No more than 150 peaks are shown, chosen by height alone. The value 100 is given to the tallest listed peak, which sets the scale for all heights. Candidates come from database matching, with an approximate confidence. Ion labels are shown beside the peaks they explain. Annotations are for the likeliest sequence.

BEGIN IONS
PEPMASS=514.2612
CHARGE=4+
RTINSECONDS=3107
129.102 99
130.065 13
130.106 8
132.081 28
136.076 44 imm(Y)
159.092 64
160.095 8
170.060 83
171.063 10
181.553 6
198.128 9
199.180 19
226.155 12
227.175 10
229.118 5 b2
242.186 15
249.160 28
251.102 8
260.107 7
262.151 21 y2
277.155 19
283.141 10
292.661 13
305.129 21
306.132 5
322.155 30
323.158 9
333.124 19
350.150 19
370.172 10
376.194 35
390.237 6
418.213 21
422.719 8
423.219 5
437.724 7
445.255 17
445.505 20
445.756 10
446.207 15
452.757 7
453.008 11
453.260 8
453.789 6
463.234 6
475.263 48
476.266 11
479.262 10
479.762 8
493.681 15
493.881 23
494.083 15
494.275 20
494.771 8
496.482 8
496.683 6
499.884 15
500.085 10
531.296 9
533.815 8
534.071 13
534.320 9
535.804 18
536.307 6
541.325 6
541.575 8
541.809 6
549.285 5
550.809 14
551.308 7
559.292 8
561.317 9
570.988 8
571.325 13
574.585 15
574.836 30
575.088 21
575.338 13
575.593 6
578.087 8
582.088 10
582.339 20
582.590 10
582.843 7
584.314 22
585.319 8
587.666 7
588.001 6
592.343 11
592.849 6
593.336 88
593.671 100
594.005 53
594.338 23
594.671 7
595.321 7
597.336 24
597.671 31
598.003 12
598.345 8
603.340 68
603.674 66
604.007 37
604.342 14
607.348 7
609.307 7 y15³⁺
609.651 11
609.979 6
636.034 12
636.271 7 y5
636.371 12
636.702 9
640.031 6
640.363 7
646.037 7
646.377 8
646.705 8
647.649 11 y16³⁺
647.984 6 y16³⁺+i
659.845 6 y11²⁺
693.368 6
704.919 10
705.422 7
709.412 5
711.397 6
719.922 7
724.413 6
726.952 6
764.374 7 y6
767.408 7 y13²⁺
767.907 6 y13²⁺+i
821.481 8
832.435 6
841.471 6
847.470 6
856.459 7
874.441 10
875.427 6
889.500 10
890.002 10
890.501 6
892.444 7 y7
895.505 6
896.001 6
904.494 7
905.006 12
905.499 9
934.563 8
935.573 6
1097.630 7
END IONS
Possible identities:
* LDYESKLEALQKQMDSR	0.90
Mods: none; Molecular formula: C87H144N24O31S; Precursor error: +0.3 ppm; Share of listed intensity explained: 6%; Bonds covered: 8 of 16; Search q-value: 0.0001; Taxon: Homo sapiens; Observed mass: 2053.016 Da; Order not fixed by the main ion series: Y3-E4, S5-K6, L7-L10, Q13-D15, S16-R17

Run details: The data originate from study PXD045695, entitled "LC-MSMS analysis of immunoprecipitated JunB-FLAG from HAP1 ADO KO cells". Source organism: Homo sapiens. Recorded for this sample: strain: HAP1; material: cells; genotype: ADO knockout, transfected with JUNB-FLAG plasmid; health: chronic myelogenous leukemia derived cell line; treatment: non-targeting control siRNA; dose: 25 nM siRNA; medium: IMDM; extract: JUNB-FLAG immunoprecipitation (Flag-Trap), Arg-C digest. Instrument used: Orbitrap Eclipse. Fragmentation used: HCD.